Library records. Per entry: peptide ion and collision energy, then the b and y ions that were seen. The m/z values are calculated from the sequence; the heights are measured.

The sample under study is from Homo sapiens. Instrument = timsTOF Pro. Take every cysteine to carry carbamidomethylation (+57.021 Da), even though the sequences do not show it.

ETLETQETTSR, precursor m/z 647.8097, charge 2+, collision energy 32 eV
(464.246,45) [y4]
(593.289,49) [y5]
(721.348,89) [y6]
(822.395,100) [y7]
(951.438,74) [y8]
(1064.522,71) [y9]

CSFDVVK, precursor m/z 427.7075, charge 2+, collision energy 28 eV
(246.181,100) [y2]
(345.250,45) [y3]
(395.138,55) [b3]
(460.277,37) [y4]
(510.165,31) [b4]
(607.345,42) [y5]
(694.377,55) [y6]

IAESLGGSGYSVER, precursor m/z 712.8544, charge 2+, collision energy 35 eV
(314.171,61) [b3]
(401.203,69) [b4]
(403.230,44) [y3]
(514.287,59) [b5]
(571.309,56) [b6]
(653.325,59) [y5]
(710.347,67) [y6]
(772.384,25) [b9]
(797.379,54) [y7]
(854.400,46) [y8]
(911.422,100) [y9]
(1024.506,80) [y10]
(1111.538,14) [y11]
(1240.580,54) [y12]

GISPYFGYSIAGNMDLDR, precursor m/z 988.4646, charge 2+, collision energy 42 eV
(403.230,80) [y3]
(518.257,67) [y4]
(518.261,64) [b5]
(649.297,48) [y5]
(665.329,29) [b6]
(722.351,40) [b7]
(763.340,100) [y6]
(820.362,36) [y7]
(891.399,50) [y8]
(1004.483,45) [y9]
(1091.515,61) [y10]

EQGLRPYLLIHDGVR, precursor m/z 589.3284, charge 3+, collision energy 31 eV
(292.151,41) [y5^2+]
(331.209,57) [y3]
(446.236,24) [y4]
(479.261,37) [b8^2+]
(583.295,100) [y5]
(584.315,14) [b5]
(660.875,31) [b11^2+]
(696.379,45) [y6]
(726.428,29) [y12^2+]
(754.938,31) [y13^2+]
(809.463,33) [y7]
(844.431,11) [b7]
(957.515,7) [b8]
(1070.599,47) [b9]
(1182.663,9) [y10]
(1183.683,23) [b10]

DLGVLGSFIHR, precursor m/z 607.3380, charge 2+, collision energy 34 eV
(229.118,72) [b2]
(286.140,53) [b3]
(312.178,26) [y2]
(385.208,34) [b4]
(425.262,50) [y3]
(498.292,35) [b5]
(555.314,32) [b6]
(572.330,18) [y4]
(659.362,31) [y5]
(716.384,100) [y6]
(829.468,82) [y7]
(928.536,21) [y8]
(985.558,62) [y9]

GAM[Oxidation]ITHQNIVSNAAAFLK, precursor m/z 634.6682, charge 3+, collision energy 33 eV
(260.197,50) [y2]
(276.101,37) [b3]
(389.185,36) [b4]
(407.265,35) [y3]
(478.302,36) [y4]
(491.742,75) [b9^2+]
(549.340,5) [y5]
(574.327,28) [y11^2+]
(584.793,54) [b11^2+]
(620.377,70) [y6]
(627.292,38) [b6]
(677.333,52) [b13^2+]
(706.886,50) [y13^2+]
(734.420,27) [y7]
(755.350,47) [b7]
(757.410,45) [y14^2+]
(813.952,43) [y15^2+]
(821.452,100) [y8]
(869.393,77) [b8]
(920.520,51) [y9]
(982.477,57) [b9]
(1033.604,18) [y10]
(1147.647,26) [y11]

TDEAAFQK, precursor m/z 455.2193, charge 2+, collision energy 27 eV
(217.082,14) [b2]
(275.171,14) [y2]
(346.124,18) [b3]
(417.162,16) [b4]
(422.240,40) [y3]
(488.199,10) [b5]
(493.277,73) [y4]
(564.314,79) [y5]
(635.267,5) [b6]
(693.357,100) [y6]
(808.384,72) [y7]

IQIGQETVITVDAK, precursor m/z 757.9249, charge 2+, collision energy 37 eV
(218.150,48) [y2]
(432.245,37) [y4]
(533.293,50) [y5]
(646.377,63) [y6]
(669.357,40) [b6]
(745.445,20) [y7]
(846.493,67) [y8]
(975.536,49) [y9]
(1103.594,24) [y10]
(1160.616,59) [y11]
(1273.700,100) [y12]

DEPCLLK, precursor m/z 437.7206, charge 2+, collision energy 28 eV
(245.077,8) [b2]
(260.197,24) [y2]
(373.281,17) [y3]
(533.312,34) [y4]
(630.364,100) [y5]
(759.407,16) [y6]

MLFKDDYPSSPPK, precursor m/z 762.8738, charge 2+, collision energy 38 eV
(245.132,85) [b2]
(341.218,80) [y3]
(392.200,51) [b3]
(612.335,100) [y6]
(750.349,34) [b6]
(775.398,57) [y7]
(890.425,15) [y8]
(913.412,46) [b7]
(1005.452,40) [y9]
(1133.547,70) [y10]
(1280.616,24) [y11]

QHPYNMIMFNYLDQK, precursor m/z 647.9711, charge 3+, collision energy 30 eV
(320.646,62) [b5^2+]
(390.198,61) [y3]
(503.282,9) [y4]
(581.762,66) [b9^2+]
(638.784,100) [b10^2+]
(640.284,59) [b5]
(666.346,49) [y5]
(771.324,84) [b6]
(780.389,77) [y6]
(884.408,50) [b7]
(927.457,92) [y7]
(1015.449,46) [b8]
(1058.498,72) [y8]
(1171.582,69) [y9]
(1276.560,66) [b10]

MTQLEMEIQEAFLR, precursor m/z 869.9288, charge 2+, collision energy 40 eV
(288.203,49) [y2]
(361.154,4) [b3]
(474.238,93) [b4]
(506.309,32) [y4]
(603.281,22) [b5]
(635.351,42) [y5]
(763.410,71) [y6]
(863.364,47) [b7]
(876.494,100) [y7]
(1005.536,35) [y8]
(1136.577,18) [y9]
(1265.620,35) [y10]
(1378.703,11) [y11]

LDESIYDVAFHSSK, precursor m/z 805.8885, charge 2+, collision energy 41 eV
(229.118,76) [b2]
(321.177,50) [y3]
(358.161,73) [b3]
(445.193,95) [b4]
(458.236,57) [y4]
(605.304,53) [y5]
(676.341,56) [y6]
(721.340,64) [b6]
(890.437,95) [y8]
(1053.500,100) [y9]
(1166.584,54) [y10]